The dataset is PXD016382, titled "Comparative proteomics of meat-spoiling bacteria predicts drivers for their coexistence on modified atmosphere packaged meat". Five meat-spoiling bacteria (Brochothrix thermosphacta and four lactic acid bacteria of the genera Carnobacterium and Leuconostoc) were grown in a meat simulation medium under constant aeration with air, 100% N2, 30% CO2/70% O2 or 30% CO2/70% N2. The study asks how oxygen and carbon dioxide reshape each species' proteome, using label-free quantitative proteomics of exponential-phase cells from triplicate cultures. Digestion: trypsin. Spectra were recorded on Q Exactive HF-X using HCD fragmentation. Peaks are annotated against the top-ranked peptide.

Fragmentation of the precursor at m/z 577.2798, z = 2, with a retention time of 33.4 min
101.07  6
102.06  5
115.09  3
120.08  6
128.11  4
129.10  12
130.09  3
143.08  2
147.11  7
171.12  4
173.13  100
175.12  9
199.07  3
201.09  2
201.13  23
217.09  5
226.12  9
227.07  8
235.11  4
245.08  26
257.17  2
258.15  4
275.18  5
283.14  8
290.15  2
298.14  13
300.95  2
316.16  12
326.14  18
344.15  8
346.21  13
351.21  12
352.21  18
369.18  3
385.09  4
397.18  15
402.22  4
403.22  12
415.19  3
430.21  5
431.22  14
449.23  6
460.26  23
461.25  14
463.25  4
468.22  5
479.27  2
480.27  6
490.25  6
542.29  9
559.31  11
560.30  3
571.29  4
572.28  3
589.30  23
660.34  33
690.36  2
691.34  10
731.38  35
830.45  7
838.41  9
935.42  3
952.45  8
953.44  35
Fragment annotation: 173.13 (a2), 953.44 (y8), 201.13 (b2), 461.25 (y4), 298.14 (b3-H2O), 346.21 (y3), 316.16 (b3), 129.10 (y1-H2O), 691.34 (y6), 838.41 (y7), 147.11 (y1), 101.07 (imm(Q)), 120.08 (imm(F)), 275.18 (y2), 102.06 (imm(E)), 468.22 (y8-H2O 2+), 258.15 (y2-NH3), 130.09 (y1-NH3), 572.28 (y5-H2O), 257.17 (y2-H2O)
Ranking:
* TVDFTEN(+0.98)AQK (outside chance)